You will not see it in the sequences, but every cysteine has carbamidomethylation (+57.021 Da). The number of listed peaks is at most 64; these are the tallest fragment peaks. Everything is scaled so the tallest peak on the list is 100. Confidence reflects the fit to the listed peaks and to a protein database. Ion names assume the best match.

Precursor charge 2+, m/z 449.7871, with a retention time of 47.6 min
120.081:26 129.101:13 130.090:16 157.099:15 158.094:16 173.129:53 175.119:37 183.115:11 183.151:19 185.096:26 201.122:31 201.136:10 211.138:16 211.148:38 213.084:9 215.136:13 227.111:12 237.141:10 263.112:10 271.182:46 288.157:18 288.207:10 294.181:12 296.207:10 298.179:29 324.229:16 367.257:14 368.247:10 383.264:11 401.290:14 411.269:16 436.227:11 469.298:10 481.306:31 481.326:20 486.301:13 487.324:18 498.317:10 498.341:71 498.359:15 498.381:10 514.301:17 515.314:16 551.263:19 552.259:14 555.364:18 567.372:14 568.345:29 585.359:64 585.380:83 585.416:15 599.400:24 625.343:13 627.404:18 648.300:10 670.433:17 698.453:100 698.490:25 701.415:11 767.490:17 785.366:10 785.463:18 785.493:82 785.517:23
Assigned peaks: {"158.094": "y1-NH3", "173.129": "a2", "175.119": "y1", "183.115": "b2-H2O", "201.122": "b2", "288.157": "int(SIS)", "288.207": "y2", "298.179": "int(ISP)", "324.229": "int(PLI)", "401.290": "y3", "481.306": "y4-NH3", "498.341": "y4", "567.372": "y5-H2O", "568.345": "y5-NH3", "585.380": "y5", "698.453": "y6", "767.490": "y7-H2O", "785.493": "y7"}
Leading candidate: LSISPLIR - 99%
Modified residues: none | Formula: C41H75N11O11 | Monoisotopic mass: 897.5648 Da | Precursor error: -5.7 ppm | Bond coverage: 7 of 7 | Source protein: Acrosomal protein KIAA1210 (Kiaa1210, E9Q0C6) | Protein positions: 118-125 | Species: Mus musculus

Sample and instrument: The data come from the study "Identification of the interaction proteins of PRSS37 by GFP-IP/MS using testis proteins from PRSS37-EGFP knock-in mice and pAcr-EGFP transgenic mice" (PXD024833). organism=Mus musculus. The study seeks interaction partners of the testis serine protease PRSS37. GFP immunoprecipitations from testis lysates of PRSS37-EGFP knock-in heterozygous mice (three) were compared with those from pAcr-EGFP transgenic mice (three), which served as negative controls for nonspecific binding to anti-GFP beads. Testis lysates immunoprecipitated with anti-GFP mAb magnetic beads; SDS elution, TCA precipitation, reduction/alkylation, trypsin digestion; nanoLC C18 90 min gradient on TripleTOF 5600, IDA mode. Conditions of this sample: material: testis; genotype: PRSS37-EGFP knock-in heterozygous; extract: anti-GFP immunoprecipitation. Cleaved with trypsin. The spectra were recorded on TripleTOF 5600.